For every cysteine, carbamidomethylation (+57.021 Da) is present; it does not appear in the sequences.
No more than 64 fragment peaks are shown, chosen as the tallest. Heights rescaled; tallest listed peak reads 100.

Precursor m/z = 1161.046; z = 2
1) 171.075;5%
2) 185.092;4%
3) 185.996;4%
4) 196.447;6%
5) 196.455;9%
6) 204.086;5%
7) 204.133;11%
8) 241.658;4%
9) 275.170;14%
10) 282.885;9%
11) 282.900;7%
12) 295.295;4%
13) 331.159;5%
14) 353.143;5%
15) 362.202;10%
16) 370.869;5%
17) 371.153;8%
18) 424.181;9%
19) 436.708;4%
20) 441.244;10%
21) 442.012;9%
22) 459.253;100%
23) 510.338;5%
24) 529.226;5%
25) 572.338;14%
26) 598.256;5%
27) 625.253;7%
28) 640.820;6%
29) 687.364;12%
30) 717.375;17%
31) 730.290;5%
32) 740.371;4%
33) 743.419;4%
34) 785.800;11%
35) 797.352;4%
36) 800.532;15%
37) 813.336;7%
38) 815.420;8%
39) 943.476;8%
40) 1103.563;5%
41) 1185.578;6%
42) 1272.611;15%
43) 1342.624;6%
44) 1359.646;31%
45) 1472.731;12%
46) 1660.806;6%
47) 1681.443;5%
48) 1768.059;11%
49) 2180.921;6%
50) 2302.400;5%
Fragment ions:
459.25	y5
1359.65	y13
1272.61	y12
572.34	y6
275.17	y3
687.36	y7
1472.73	y14
204.13	y2
362.20	y4
441.24	y5-H2O
943.48	y9
371.15	b4-H2O
815.42	y8
1660.81	y16
1342.62	y13-NH3
1185.58	y11
529.23	b6-H2O
331.16	internal ATSA
730.29	b8-H2O
185.09	internal PS
Ranking: {"EATSASNSTLSSNQQQDLPSAGK": 0.99}
Modifications: none
Bonds covered: 13 of 22
From protein: Crystallin beta-gamma domain containing 1a (crybg1a, A0A671W128)
Location: 1830-1852
Protein's organism: Sparus aurata
Precursor neutral mass: 2320.077 Da
Order not fixed by the main ion series: E1-N7, S8-T9, N13-Q14, G22-K23

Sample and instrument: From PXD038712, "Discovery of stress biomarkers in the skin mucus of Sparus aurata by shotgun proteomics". The sample derives from Sparus aurata. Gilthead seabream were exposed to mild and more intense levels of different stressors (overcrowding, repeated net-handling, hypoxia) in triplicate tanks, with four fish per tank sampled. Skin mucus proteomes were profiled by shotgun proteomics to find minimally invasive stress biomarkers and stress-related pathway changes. The sample: material: skin mucus; treatment: hypoxia. Digestion was done with trypsin. Instrument = Q Exactive.